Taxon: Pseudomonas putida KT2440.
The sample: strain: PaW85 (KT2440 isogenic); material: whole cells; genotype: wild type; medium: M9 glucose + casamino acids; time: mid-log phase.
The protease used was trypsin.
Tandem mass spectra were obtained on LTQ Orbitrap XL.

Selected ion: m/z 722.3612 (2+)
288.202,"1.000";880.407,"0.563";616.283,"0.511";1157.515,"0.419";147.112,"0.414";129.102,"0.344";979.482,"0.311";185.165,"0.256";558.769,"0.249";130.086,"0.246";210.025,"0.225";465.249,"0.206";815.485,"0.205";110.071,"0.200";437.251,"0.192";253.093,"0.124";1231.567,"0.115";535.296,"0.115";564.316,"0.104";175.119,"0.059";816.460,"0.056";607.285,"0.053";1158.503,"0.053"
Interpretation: VIDHVETDMSAVK
Conf.: 99%
PTMs: none | Calculated monoisotopic mass: 1442.7075 Da | Precursor error: +0.2 ppm | Cleavages seen: 6 of 12 | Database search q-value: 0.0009 | Protein: Metal-binding protein (PP_5377, Q88C06) | Protein positions: 55-67 | Taxon: Pseudomonas putida | Measured neutral mass: 1442.708 Da
Ion assignments: 147.11 -> y1; 535.30 -> y5; 880.41 -> y8; 979.48 -> y9; 558.77 -> y10++; 1231.57 -> y11; 616.28 -> y11++; 465.25 -> b4; 564.32 -> b5; 129.10 -> y1-H2O; 130.09 -> y1-NH3; 607.29 -> y11-H2O++; 185.17 -> a2; 437.25 -> a4; 253.09 -> internal DH; 110.07 -> Imm-H